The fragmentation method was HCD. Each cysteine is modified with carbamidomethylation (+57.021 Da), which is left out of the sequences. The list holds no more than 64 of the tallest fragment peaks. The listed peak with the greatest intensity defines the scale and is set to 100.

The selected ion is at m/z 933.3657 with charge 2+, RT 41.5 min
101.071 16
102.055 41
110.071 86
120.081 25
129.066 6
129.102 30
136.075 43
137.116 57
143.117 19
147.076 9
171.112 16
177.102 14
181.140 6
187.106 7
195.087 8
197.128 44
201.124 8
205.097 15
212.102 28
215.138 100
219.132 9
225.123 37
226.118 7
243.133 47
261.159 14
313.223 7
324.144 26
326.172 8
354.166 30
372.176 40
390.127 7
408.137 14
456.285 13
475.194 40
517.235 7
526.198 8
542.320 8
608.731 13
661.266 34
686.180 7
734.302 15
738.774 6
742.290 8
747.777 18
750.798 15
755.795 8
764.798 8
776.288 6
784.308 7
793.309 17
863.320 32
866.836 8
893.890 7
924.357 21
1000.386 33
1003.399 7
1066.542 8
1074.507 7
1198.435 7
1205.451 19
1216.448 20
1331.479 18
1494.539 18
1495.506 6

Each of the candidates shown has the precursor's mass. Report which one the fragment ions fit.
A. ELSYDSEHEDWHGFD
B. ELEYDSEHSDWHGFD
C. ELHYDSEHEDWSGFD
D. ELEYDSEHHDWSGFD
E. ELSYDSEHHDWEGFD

B

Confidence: confident, 99%
Annotated peaks:
ion	m/z
y4	475.19
y5	661.27
y6	776.29
y7	863.32
y8	1000.39
y10	1216.45
y10 2+	608.73
y11	1331.48
y12	1494.54
y12 2+	747.78
b2	243.13
b3	372.18
b8	1003.40
b10	1205.45
b12 2+	764.80
b13 2+	793.31
b14 2+	866.84
y10-H2O	1198.44
y12-H2O 2+	738.77
b2-H2O	225.12
b3-H2O	354.17
b4-H2O	517.24
b12-H2O 2+	755.80
b13-H2O 2+	784.31
a1	102.06
a2	215.14
p-H2O 2+	924.36
internal GF-CO	177.10
internal HG	195.09
internal GF	205.10
internal WH	324.14
internal EYD-H2O	390.13
internal EYD	408.14
internal HSDW	526.20
imm H	110.07
imm F	120.08
imm Y	136.08